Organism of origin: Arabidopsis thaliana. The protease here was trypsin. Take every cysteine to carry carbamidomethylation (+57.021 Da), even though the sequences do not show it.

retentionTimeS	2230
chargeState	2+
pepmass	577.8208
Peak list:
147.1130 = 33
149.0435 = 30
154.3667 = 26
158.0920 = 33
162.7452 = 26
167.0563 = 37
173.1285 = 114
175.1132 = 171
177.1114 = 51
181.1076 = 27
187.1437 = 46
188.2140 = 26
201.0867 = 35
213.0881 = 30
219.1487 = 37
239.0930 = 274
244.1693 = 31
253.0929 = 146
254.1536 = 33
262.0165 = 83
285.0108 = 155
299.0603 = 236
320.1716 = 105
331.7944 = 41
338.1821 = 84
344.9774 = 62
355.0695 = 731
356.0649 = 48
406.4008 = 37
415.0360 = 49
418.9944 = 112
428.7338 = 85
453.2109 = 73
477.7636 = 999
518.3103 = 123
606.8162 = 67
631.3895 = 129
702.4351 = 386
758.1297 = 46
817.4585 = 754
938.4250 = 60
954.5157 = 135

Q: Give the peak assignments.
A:
518.3103 → y4
631.3895 → y5 +I
702.4351 → y6 +A
817.4585 → y7 +D
954.5157 → y8 +H
477.7636 → y8^2
338.1821 → b3 +SLH
453.2109 → b4 +D
158.0920 → y1-NH3
320.1716 → b3-H2O
173.1285 → a2
253.0929 → HD internal

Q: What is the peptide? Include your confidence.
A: SLHDAIMIVR (prob. 99%)